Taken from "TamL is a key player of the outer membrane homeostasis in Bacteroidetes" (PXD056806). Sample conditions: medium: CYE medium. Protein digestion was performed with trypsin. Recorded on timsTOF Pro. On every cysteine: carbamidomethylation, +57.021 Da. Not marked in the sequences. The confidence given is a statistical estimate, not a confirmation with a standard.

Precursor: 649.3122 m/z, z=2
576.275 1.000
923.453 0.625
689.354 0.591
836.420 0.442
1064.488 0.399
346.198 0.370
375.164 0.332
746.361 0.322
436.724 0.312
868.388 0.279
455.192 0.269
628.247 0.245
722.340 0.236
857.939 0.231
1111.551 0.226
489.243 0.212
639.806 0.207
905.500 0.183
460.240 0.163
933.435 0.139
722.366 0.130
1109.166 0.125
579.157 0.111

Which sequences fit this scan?
STWSFISNNNK - secure, 99%

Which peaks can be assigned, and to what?
375.164 -> b3, 489.243 -> y4, 576.275 -> y5, 689.354 -> y6, 722.340 -> b6, 836.420 -> y7, 923.453 -> y8

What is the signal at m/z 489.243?
For m/z 489.243, the assignment is y4: the last 4 residues (NNNK), charge 1+.

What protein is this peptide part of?
Lipocalin-like domain-containing protein (SAMN05444388_103242, A0A1M5KWN4), residues 75 to 85.

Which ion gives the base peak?
mz=576.275; ion=y5; description=the last 5 residues (SNNNK), charge 1+

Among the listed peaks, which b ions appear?
b3 and b6.